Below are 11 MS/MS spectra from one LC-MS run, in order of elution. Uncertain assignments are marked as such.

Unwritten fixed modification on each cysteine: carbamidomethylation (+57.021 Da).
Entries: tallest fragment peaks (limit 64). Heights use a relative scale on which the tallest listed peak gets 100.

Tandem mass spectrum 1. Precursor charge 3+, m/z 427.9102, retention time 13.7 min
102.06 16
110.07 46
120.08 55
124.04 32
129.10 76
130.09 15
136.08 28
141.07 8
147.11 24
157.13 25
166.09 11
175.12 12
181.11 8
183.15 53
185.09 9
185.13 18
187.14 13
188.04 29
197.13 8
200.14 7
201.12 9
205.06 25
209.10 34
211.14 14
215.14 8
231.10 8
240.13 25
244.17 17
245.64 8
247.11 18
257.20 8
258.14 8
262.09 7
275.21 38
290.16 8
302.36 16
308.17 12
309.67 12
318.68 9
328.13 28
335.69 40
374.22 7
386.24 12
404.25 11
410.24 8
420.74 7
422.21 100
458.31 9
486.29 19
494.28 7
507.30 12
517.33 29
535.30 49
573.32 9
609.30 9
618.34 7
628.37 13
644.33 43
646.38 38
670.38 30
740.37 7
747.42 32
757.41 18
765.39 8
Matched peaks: 422.21 b4 | 129.10 y1-H2O | 535.30 b5 | 110.07 immonium H | 646.38 y5 | 275.21 y2 | 209.10 b2 | 747.42 y6 | 517.33 y4 | 147.11 y1 | 102.06 immonium E | 130.09 y1-NH3 | 628.37 y5-H2O | 507.30 a5 | 386.24 y3-H2O | 308.17 b3 | 309.67 b6-H2O++ | 404.25 y3 | 318.68 b6++ | 290.16 b3-H2O | 181.11 a2 | 765.39 b7 | 257.20 y2-H2O | 618.34 b6-H2O | 374.22 y6++
Proposed peptides:
1. HAVNITEIEKK, confident
Formula: C56H96N16O18 | Calculated mass: 1280.7089 Da | Termini: one end was not made by the enzyme

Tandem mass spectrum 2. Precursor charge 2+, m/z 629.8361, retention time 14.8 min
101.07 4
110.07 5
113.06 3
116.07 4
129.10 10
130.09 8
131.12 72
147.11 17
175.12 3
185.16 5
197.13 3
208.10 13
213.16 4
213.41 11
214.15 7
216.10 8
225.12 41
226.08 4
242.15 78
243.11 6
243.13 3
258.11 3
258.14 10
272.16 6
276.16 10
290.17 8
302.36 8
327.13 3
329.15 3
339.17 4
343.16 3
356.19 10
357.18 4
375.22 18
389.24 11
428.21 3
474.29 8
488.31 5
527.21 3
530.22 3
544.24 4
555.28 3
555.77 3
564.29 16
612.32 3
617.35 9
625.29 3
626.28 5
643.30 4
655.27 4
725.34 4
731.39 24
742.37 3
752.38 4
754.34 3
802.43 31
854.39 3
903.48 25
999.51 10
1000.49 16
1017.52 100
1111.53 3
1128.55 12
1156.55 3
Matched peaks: 1017.52 y9 | 242.15 b2 | 225.12 b2-NH3 | 802.43 y7 | 903.48 y8 | 731.39 y6 | 147.11 y1 | 1000.49 y9-NH3 | 564.29 y10-H2O++ | 1128.55 y10-NH3 | 389.24 y3 | 356.19 b3 | 999.51 y9-H2O | 129.10 y1-H2O | 617.35 y5 | 130.09 y1-NH3 | 290.17 y2 | 216.10 int. NT | 214.15 a2 | 243.11 int. QN | 272.16 y2-H2O | 488.31 y4 | 339.17 b3-NH3 | 101.07 immonium Q | 625.29 b6-NH3 | 754.34 b7-NH3 | 243.13 int. VE[Methyl] | 343.16 int. NEV
Proposed peptides:
1. LQNTANEVVE[Methyl]K, likely
2. LQNTANE[Methyl]VVEK, unlikely
The fragments leave the site open.

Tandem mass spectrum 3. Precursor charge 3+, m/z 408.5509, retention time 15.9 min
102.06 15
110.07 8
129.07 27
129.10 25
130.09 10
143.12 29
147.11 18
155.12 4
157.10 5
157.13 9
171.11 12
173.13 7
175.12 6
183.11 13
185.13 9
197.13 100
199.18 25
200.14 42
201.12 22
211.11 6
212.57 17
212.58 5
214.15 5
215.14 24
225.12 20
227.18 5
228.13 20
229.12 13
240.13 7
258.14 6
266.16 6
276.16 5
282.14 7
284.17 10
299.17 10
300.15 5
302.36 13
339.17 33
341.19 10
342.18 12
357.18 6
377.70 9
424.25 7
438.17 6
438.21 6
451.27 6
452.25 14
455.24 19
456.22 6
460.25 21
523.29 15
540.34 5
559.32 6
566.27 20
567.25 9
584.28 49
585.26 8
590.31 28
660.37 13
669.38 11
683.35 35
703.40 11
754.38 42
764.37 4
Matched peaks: 584.28 y5 | 754.38 y7 | 683.35 y6 | 339.17 b3-H2O | 129.10 y1-H2O | 215.14 a2 | 225.12 b2-H2O | 566.27 y5-H2O | 455.24 y4 | 147.11 y1 | 523.29 b5-H2O | 102.06 a1 | 452.25 b4-H2O | 342.18 y6++ | 341.19 y3 | 299.17 int. NLA | 130.09 y1-NH3 | 284.17 y2 | 567.25 y5-NH3 | 377.70 y7++ | 110.07 immonium H | 282.14 int. AVE-H2O | 438.17 int. ENGH | 357.18 b3 | 438.21 y4-NH3 | 266.16 y2-H2O | 300.15 int. AVE
Proposed peptides:
1. Q[Deamidated]INLAVENGHK, probable
2. QIN[Deamidated]LAVENGHK, unlikely
The fragments leave the site open.
Formula: C52H86N16O18 | Calculated mass: 1222.6306 Da

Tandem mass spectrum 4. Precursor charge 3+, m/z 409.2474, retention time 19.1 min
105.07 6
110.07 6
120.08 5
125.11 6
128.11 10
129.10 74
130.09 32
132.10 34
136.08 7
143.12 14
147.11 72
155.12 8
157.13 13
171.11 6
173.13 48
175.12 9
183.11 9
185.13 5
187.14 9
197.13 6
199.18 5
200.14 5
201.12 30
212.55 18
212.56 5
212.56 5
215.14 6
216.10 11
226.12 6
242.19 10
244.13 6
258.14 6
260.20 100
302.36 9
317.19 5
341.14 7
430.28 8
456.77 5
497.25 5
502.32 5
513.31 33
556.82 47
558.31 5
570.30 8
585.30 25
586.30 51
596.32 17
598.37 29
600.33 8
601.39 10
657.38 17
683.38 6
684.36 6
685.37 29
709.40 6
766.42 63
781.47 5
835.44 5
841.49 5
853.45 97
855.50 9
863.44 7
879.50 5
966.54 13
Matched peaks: 260.20 y2 | 129.10 y1-H2O | 147.11 y1 | 173.13 a2 | 556.82 y10++ | 513.31 y9++ | 130.09 y1-NH3 | 201.12 b2 | 966.54 b9 | 242.19 y2-H2O | 855.50 y7 | 183.11 b2-H2O | 600.33 y5 | 341.14 int. PQD | 258.14 b3 | 497.25 int. RPQD
Proposed peptides:
1. LSGIVRPQDIK, confident
Formula: C54H96N16O16 | Calculated mass: 1224.7190 Da | Organism: Legionella pneumophila

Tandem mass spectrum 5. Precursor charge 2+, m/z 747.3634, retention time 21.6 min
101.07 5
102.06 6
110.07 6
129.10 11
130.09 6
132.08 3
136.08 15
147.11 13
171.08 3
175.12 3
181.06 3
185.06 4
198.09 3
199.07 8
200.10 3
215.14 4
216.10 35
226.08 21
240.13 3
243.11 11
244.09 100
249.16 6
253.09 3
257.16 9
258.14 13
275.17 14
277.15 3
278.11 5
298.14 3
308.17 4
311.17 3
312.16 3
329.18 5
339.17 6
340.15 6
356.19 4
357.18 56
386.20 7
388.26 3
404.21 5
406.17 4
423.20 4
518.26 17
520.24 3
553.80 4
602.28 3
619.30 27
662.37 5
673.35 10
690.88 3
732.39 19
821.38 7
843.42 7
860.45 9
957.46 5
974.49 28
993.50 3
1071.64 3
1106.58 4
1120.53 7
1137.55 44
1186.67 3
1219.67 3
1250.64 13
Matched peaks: 244.09 b2 | 357.18 b3 | 1137.55 y9 | 216.10 a2 | 974.49 y8 | 619.30 y5 | 226.08 b2-H2O | 732.39 y6 | 518.26 y4 | 136.08 immonium Y | 275.17 y2 | 147.11 y1 | 258.14 y2-NH3 | 1250.64 y10 | 129.10 y1-H2O | 243.11 int. NQ | 860.45 y7 | 257.16 y2-H2O | 1120.53 y9-NH3 | 843.42 y7-NH3 | 386.20 y3-H2O | 340.15 b3-NH3 | 102.06 immonium E | 249.16 int. IY-CO | 339.17 b3-H2O | 130.09 y1-NH3 | 957.46 y8-NH3 | 101.07 immonium Q | 278.11 int. YN | 329.18 a3 | 404.21 y3 | 356.19 int. NQL | 406.17 int. YNQ | 215.14 int. LT | 277.15 int. IY | 520.24 b4 | 602.28 y5-NH3
Proposed peptides:
1. N[Deamidated]QIYNQLTNEQK, possible
2. NQ[Deamidated]IYNQLTNEQK, possible
The fragments leave the site open.

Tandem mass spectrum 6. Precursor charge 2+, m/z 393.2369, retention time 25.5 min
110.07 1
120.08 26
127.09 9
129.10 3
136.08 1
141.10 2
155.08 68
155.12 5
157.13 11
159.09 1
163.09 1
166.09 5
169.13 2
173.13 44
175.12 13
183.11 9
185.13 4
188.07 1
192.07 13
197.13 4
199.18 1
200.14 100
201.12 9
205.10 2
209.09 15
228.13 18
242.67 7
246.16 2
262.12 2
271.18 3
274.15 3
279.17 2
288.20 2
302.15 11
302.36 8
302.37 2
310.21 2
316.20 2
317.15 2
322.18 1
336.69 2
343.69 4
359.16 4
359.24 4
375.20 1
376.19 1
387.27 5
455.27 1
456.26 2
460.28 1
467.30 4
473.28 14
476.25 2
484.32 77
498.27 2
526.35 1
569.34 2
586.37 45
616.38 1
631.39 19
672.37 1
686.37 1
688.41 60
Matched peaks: 484.32 y4 | 155.08 b2 | 688.41 y6 | 120.08 immonium F | 631.39 y5 | 175.12 y1 | 302.15 b3 | 127.09 a2 | 242.67 y4++ | 387.27 y3 | 197.13 int. PV | 467.30 y4-NH3 | 271.18 y2-NH3 | 274.15 a3 | 169.13 int. PV-CO | 288.20 y2 | 205.10 int. GF | 316.20 y5++ | 310.21 int. PVI | 498.27 b5
Proposed peptides:
1. PGFPVIR, confident
Formula: C38H60N10O8 | Calculated mass: 784.4596 Da | Termini: one end was not made by the enzyme

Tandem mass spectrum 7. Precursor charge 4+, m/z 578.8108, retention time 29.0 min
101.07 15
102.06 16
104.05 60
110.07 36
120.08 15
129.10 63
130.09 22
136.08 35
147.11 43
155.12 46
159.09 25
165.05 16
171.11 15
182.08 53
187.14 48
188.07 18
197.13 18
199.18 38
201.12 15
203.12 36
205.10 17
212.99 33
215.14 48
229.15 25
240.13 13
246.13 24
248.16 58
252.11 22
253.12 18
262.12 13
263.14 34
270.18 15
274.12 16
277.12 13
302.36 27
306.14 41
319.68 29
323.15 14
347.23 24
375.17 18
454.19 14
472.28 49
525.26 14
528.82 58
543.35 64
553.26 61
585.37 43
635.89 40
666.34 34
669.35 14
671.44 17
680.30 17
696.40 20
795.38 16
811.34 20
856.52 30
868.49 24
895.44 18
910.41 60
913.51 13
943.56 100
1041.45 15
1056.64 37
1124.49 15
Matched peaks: 943.56 y9 | 543.35 y5 | 129.10 y1-H2O | 553.26 b5 | 910.41 b8 | 104.05 immonium M | 248.16 y2 | 528.82 y10++ | 472.28 y9++ | 215.14 y4-NH3++ | 585.37 y11++ | 147.11 y1 | 635.89 y12++ | 1056.64 y10 | 110.07 immonium H | 203.12 a2 | 666.34 b6 | 856.52 y8 | 347.23 y3 | 130.09 y1-NH3 | 252.11 int. NH | 197.13 int. PV | 671.44 y6 | 102.06 immonium E | 795.38 b7 | 201.12 int. IS | 1041.45 b9 | 101.07 immonium Q | 1124.49 b10-H2O | 323.15 int. NHA | 525.26 a5 | 454.19 int. MNHA
Proposed peptides:
1. VMNHAIEDMTLISGQKPVVTK via the M+1 peak, confident
Formula: C100H171N27O31S2 | Calculated mass: 2310.2076 Da | Organism: Legionella pneumophila

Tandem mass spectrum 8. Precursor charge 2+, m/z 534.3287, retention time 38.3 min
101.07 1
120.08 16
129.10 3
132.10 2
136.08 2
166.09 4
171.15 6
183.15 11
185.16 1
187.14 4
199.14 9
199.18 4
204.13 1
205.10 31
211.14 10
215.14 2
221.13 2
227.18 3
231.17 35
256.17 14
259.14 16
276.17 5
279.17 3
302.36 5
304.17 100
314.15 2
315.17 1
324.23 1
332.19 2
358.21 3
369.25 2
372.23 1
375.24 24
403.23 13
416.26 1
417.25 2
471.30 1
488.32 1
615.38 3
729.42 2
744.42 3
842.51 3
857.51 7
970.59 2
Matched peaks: 183.15 a2 | 211.14 b2 | 857.51 y8 | 129.10 y1-H2O | 744.42 y7 | 615.38 y6 | 970.59 y9 | 332.19 y3 | 101.07 immonium Q | 204.13 y2 | 324.23 b3 | 315.17 y3-NH3
Proposed peptides:
1. PLLEGLLQGK, probable
Formula: C49H86N12O14 | Calculated mass: 1066.6386 Da | Termini: one end was not made by the enzyme

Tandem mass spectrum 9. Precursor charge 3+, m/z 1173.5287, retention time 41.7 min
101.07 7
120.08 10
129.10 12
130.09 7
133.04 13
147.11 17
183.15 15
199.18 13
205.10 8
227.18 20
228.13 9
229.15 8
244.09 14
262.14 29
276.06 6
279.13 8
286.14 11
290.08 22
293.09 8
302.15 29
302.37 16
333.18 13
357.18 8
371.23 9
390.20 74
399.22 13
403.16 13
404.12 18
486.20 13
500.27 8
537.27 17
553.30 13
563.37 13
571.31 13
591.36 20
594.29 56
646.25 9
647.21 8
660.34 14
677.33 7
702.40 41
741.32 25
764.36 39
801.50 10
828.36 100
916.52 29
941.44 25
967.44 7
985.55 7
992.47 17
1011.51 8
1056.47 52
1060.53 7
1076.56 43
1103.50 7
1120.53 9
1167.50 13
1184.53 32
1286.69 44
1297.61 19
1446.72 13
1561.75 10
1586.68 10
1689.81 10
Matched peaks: 828.36 y8 | 390.20 y4 | 594.29 y6 | 1056.47 y10 | 1286.69 b11 | 1076.56 b9 | 764.36 y8-CH4SO | 1184.53 y11 | 916.52 b8 | 262.14 y2 | 941.44 y9 | 741.32 y7 | 290.08 int. EC | 591.36 b5 | 227.18 b2 | 1297.61 y12 | 404.12 int. CDQ | 992.47 y10-CH4SO | 537.27 y5 | 147.11 y1 | 244.09 int. DQ | 1446.72 b12 | 133.04 immonium C(cam) | 403.16 int. CEL | 1167.50 y11-NH3 | 486.20 int. PLDC | 199.18 a2 | 333.18 y3 | 563.37 a5 | 129.10 y1-H2O | 1561.75 b13 | 801.50 b7 | 120.08 immonium F | 1586.68 y14 | 1689.81 b14 | 1120.53 y11-CH4SO | 228.13 int. IN | 205.10 int. GF | 357.18 int. LQD | 677.33 y7-CH4SO | 130.09 y1-NH3 | 101.07 immonium Q | 276.06 int. DC
Proposed peptides:
1. LLINHPLDCPICDQGGECELQDISM[Oxidation]GFGADK, confident
Formula: C147H232N40O52S4 | Calculated mass: 3517.5622 Da | Termini: one end was not made by the enzyme

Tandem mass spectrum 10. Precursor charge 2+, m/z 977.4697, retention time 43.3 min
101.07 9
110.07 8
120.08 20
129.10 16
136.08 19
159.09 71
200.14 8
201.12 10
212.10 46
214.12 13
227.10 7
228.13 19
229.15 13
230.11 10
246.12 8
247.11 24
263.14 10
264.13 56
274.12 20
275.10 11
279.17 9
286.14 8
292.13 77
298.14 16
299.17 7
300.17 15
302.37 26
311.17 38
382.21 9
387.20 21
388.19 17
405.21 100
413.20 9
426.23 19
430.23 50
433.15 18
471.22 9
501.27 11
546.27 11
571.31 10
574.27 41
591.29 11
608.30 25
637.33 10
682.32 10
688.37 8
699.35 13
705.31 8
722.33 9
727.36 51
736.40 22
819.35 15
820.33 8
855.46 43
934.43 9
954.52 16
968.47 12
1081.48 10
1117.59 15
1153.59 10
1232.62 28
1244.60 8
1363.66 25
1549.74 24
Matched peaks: 405.21 b3 | 292.13 b2 | 159.09 immonium W | 264.13 a2 | 727.36 y7 | 430.23 y4 | 212.10 int. PN | 855.46 y8 | 574.27 b4-NH3 | 311.17 int. PNV | 1232.62 y11 | 1363.66 y12 | 608.30 y11-NH3++ | 1549.74 y13 | 387.20 b3-H2O | 274.12 b2-H2O | 426.23 int. KPEA | 136.08 immonium Y | 433.15 int. WMD | 388.19 b3-NH3 | 954.52 y9 | 298.14 int. PEA | 1117.59 y10 | 300.17 int. LW | 819.35 b6-H2O | 214.12 int. NV | 968.47 p-H2O++ | 591.29 b4 | 501.27 y5 | 275.10 b2-NH3 | 1081.48 b8-H2O | 682.32 y12++ | 201.12 y2-H2O | 263.14 int. YV | 722.33 b5 | 413.20 y4-NH3 | 382.21 int. APNV | 101.07 a1 | 705.31 b5-NH3 | 820.33 b6-NH3 | 227.10 int. PE
Proposed peptides:
1. QYLWMDYVKPEAPNVT, probable
Formula: C91H132N20O26S | Calculated mass: 1952.9342 Da | Organism: Legionella pneumophila | Termini: one end was not made by the enzyme

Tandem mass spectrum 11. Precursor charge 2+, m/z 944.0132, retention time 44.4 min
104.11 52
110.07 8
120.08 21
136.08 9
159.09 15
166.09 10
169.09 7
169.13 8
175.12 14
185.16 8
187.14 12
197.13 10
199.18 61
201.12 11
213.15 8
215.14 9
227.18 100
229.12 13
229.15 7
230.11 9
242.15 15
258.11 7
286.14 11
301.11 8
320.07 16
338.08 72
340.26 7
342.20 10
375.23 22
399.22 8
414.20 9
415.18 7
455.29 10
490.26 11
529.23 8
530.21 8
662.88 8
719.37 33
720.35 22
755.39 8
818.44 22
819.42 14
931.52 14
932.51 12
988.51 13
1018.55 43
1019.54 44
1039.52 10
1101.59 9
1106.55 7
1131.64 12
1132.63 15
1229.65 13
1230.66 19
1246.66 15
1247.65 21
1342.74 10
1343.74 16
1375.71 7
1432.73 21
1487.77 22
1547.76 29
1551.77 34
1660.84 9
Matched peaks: 227.18 b2 | 199.18 a2 | 1019.54 y9 | 1547.76 y14 | 375.23 y3 | 720.35 y6 | 1432.73 y13 | 1247.65 y11 | 1132.63 y10 | 175.12 y1 | 819.42 y7 | 932.51 y8 | 490.26 y4 | 286.14 int. IDG | 342.20 int. LID | 455.29 b4 | 1660.84 y15 | 414.20 int. IDGQ | 755.39 b7 | 399.22 int. LIDG | 301.11 int. DGQ | 340.26 b3 | 1375.71 y12
Proposed peptides:
1. ILIDGQDISLVTQ[Deamidated]DSLR, possible
2. ILIDGQ[Deamidated]DISLVTQDSLR, unlikely
The fragments leave the site open.

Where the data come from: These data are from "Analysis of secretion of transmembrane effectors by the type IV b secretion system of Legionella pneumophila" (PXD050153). Species sampled: Legionella pneumophila. The peptides come from proteins digested with trypsin. Setup: Q Exactive, HCD.